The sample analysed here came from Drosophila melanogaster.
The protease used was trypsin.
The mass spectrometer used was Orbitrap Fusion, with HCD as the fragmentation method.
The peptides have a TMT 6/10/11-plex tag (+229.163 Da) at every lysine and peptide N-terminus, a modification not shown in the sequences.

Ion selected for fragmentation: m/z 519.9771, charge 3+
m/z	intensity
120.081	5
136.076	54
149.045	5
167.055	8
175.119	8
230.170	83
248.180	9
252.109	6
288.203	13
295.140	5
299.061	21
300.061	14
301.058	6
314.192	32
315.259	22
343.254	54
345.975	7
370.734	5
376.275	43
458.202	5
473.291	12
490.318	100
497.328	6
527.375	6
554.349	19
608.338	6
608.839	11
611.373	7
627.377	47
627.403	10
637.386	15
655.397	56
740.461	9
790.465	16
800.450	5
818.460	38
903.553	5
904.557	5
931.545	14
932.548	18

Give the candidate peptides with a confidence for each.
{"LPGGTYLHNK": 0.99}

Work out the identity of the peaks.
- 136.076: Imm-Y
- 230.170: cleaved tag
- 252.109: HN internal
- 314.192: y3²⁺
- 315.259: a1
- 343.254: b1
- 370.734: y4²⁺
- 376.275: y1
- 473.291: y2-NH3
- 490.318: y2
- 497.328: b3
- 554.349: b4
- 608.338: y9²⁺
- 627.377: y3
- 627.403: a5
- 637.386: b5-H2O
- 655.397: b5
- 740.461: y4
- 790.465: a6
- 800.450: b6-H2O
- 818.460: b6
- 903.553: a7
- 904.557: a7 iso1
- 931.545: b7

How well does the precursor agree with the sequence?
The calculated m/z is 519.9766, so the error is +0.9 ppm.

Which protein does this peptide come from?
Bomanin Bicipital 1 (BomBc1, Q9V8F5), residues 96 to 105 (other genes whose proteins hold it: 1).